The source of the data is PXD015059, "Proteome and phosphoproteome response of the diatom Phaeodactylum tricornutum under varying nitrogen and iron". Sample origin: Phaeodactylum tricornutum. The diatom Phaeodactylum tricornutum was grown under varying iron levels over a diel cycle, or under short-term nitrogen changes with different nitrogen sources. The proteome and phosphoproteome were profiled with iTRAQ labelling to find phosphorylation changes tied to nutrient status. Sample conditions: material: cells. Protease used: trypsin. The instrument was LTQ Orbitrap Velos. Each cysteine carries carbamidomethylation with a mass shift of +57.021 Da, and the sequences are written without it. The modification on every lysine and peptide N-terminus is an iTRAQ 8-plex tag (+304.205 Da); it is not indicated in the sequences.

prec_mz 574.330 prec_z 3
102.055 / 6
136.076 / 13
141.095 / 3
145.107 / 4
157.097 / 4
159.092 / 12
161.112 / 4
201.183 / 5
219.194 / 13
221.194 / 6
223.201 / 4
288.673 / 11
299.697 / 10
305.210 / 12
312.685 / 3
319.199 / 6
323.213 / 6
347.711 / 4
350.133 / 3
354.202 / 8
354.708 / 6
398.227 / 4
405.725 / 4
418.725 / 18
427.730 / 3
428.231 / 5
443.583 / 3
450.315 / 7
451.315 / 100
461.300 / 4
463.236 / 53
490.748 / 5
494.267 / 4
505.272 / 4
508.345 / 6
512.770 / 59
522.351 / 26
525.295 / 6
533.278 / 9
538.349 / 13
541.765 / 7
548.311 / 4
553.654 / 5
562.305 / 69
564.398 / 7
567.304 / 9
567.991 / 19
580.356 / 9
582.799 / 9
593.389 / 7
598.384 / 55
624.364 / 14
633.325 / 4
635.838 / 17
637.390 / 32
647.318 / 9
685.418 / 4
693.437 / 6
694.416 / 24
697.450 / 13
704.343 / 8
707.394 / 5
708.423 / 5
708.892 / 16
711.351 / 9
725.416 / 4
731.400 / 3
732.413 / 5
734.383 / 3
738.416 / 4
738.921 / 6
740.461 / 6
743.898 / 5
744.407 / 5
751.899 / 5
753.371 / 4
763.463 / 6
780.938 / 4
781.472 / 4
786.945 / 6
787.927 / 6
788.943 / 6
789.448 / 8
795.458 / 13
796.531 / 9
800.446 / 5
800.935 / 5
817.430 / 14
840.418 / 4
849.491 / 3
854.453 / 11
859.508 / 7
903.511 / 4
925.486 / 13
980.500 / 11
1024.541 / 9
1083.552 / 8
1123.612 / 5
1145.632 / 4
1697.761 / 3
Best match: RDYADVVFK
Match confidence: very likely, 95%
Mods: only the fixed ones | Elemental formula: C65[13C]14H125N19[15N]2O21 | Calculated monoisotopic mass: 1719.9769 Da | Matched intensity: 43% | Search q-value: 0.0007 | Protein match: Protein translocase subunit SecA (secA, B7FNY2) | Taxon: Phaeodactylum tricornutum | Measured neutral mass: 1719.968 Da | Residues the ladder does not order: R1-D2, Y3-A4
Annotation: [(451.315, "y1"), (598.384, "y2"), (299.697, "y2++"), (697.450, "y3"), (796.531, "y4"), (1145.632, "y7"), (288.673, "b2++"), (405.725, "b4++"), (925.486, "b5"), (463.236, "b5++"), (1024.541, "b6"), (512.770, "b6++"), (1123.612, "b7"), (562.305, "b7++"), (635.838, "b8++"), (350.133, "int(DYA)"), (136.076, "imm Y"), (305.210, "cleaved tag")]